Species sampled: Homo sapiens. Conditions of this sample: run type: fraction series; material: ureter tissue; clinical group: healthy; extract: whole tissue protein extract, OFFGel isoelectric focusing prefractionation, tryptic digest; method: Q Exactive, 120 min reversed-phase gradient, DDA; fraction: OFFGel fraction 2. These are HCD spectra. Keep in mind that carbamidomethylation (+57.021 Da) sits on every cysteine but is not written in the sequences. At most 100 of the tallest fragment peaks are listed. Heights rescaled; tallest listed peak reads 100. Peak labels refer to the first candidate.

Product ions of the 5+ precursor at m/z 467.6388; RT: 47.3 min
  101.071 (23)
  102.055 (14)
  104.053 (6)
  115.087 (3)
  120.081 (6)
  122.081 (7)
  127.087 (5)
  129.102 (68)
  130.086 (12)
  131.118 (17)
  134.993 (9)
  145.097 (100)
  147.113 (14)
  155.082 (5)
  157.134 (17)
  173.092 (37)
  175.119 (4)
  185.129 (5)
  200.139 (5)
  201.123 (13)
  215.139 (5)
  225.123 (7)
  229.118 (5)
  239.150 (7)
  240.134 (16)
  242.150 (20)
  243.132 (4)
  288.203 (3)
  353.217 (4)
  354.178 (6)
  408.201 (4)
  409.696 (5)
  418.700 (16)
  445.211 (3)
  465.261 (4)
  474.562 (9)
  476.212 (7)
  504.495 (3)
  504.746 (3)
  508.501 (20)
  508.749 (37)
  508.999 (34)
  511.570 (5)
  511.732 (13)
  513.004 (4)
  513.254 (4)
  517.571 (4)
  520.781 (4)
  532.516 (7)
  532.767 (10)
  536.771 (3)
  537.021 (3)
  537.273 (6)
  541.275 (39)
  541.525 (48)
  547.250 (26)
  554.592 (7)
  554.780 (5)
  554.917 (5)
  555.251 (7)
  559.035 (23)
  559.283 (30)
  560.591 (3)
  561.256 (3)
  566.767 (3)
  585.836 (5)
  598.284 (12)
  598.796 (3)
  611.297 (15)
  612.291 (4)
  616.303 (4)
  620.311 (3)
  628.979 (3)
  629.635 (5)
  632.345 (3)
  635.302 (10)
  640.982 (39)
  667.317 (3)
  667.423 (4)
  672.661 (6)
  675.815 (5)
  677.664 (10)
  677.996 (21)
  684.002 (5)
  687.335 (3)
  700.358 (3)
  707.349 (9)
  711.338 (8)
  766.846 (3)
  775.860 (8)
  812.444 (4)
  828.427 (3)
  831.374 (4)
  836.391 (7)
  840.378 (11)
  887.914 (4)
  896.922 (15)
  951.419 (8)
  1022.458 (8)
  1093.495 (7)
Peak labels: y1 +K = 147.113; y6 = 707.349; y6^2+ = 354.178; y7 +E = 836.391; y7^2+ = 418.700; y8 +D = 951.419; y8^2+ = 476.212; y9 +A = 1022.458; y9^2+ = 511.732; y10 +A = 1093.495; y10^2+ = 547.250; y11^2+ +K = 611.297; y12^2+ +E = 675.815; y13^2+ +A = 711.338; y13^3+ = 474.562; y14^2+ +E = 775.860; y14^3+ = 517.571; y15^2+ +E = 840.378; y15^3+ = 560.591; y16^2+ +L = 896.922; y16^3+ = 598.284; y17^3+ +K = 640.982; b2 +TA = 173.092; y1-H2O = 129.102; y1-NH3 = 130.086; y7-H2O^2+ = 409.696; y14-H2O^2+ = 766.846; y15-H2O^2+ = 831.374; y16-H2O^2+ = 887.914; b2-H2O = 155.082; a2 = 145.097; immonium Q = 101.071; immonium E = 102.055; immonium M = 104.053
Putative peptide: TALQKLEEAEKAADESERGMK [very high, 99%]
Molecular formula: C96H164N28O37S | Calculated mass: 2333.1533 Da | Cleavages seen: 14 of 20 | Order not shown by the fragments: T1-A2, L3-Q4, S16-M20